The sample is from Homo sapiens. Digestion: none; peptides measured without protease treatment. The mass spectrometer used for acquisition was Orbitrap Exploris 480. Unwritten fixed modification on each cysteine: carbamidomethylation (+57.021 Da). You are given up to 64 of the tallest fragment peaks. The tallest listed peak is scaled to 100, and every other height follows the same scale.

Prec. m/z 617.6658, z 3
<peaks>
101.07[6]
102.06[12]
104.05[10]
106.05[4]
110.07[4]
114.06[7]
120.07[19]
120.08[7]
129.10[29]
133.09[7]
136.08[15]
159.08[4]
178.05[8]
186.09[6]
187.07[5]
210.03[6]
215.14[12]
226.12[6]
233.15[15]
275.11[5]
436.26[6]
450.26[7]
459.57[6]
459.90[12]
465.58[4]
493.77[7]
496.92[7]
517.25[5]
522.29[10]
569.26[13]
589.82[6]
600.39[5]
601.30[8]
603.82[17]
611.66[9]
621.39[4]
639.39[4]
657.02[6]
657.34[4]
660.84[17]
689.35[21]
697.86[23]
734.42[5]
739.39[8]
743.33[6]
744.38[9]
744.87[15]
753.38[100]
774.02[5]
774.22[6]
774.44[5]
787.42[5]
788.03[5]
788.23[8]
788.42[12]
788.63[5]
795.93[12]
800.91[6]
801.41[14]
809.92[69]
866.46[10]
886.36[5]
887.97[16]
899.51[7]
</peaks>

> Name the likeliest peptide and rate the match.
{"AKRPVSPYSGYNGQLLT": 0.99}

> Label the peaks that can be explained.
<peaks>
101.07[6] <immonium Q>
102.06[12] <y1-H2O+>
104.05[10] <?>
106.05[4] <?>
110.07[4] <?>
114.06[7] <?>
120.07[19] <y1+>
120.08[7] <?>
129.10[29] <?>
133.09[7] <?>
136.08[15] <immonium Y>
159.08[4] <?>
178.05[8] <?>
186.09[6] <int(GQ)>
187.07[5] <?>
210.03[6] <?>
215.14[12] <y2-H2O+>
226.12[6] <?>
233.15[15] <y2+>
275.11[5] <?>
436.26[6] <b4-NH3+>
450.26[7] <b8++>
459.57[6] <?>
459.90[12] <?>
465.58[4] <?>
493.77[7] <b9++>
496.92[7] <?>
517.25[5] <?>
522.29[10] <b10++>
569.26[13] <?>
589.82[6] <?>
600.39[5] <?>
601.30[8] <?>
603.82[17] <b11++>
611.66[9] <p-H2O+++>
621.39[4] <b6-H2O+>
639.39[4] <b6+>
657.02[6] <?>
657.34[4] <?>
660.84[17] <b12++>
689.35[21] <b13++>
697.86[23] <?>
734.42[5] <?>
739.39[8] <?>
743.33[6] <?>
744.38[9] <b14-H2O++>
744.87[15] <b14-NH3++>
753.38[100] <b14++>
774.02[5] <?>
774.22[6] <?>
774.44[5] <?>
787.42[5] <?>
788.03[5] <?>
788.23[8] <?>
788.42[12] <?>
788.63[5] <?>
795.93[12] <?>
800.91[6] <b15-H2O++>
801.41[14] <b15-NH3++>
809.92[69] <b15++>
866.46[10] <b16++>
886.36[5] <?>
887.97[16] <?>
899.51[7] <b8+>
</peaks>

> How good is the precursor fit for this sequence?
The error is +3.7 ppm relative to the theoretical m/z of 617.6635.

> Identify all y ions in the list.
y1 and y2.